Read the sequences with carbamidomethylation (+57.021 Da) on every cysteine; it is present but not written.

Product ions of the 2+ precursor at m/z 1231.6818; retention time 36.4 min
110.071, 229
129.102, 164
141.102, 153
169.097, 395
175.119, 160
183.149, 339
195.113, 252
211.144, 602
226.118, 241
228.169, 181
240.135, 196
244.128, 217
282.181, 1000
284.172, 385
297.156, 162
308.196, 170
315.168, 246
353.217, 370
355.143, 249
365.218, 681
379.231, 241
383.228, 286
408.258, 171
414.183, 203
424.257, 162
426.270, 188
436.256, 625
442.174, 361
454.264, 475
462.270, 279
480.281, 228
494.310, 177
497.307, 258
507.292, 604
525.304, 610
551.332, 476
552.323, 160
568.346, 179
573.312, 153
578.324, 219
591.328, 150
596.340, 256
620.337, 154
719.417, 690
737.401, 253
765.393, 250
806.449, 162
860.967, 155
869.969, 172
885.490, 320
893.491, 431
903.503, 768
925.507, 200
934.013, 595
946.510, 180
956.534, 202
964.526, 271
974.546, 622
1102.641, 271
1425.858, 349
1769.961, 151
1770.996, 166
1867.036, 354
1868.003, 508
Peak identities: 110.071 imm(H), 129.102 y1-H2O, 141.102 a2, 169.097 b2, 183.149 internal PL-CO, 195.113 internal PP, 211.144 internal PL, 226.118 internal PAG, 240.135 internal AAP, 244.128 internal ATA, 282.181 b3, 284.172 y2, 315.168 internal ATAA, 353.217 b4, 355.143 internal PPC, 383.228 internal PLAT, 426.270 a5, 436.256 b5-H2O, 442.174 internal PPCS, 454.264 b5, 494.310 y4, 497.307 a6, 507.292 b6-H2O, 525.304 b6, 551.332 y5, 568.346 a7, 573.312 internal PAGPLH, 578.324 b7-H2O, 596.340 b7, 719.417 y7, 806.449 y8, 885.490 y17++, 903.503 y9, 925.507 y18-NH3++, 934.013 y18++, 956.534 b20++, 974.546 y10, 1102.641 y11, 1425.858 y14, 1769.961 y17, 1867.036 y18
Best match: APLATAAPPCSPLLKAPSPAGPLHK (high, 99%)
Modified residues: only the fixed ones | Formula: C112H184N30O30S | Monoisotopic mass: 2461.3515 Da | Precursor mass error: -1.0 ppm | Precursor neutral mass: 2461.349 Da | Order not fixed by the main ion series: A1-P2, P9-S11, P12-L14, P19-A20, P22-L23, H24-K25

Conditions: Sample details: run type: standard. Spectra were acquired by HCD fragmentation. No biological sample was used; the peptides were synthesised.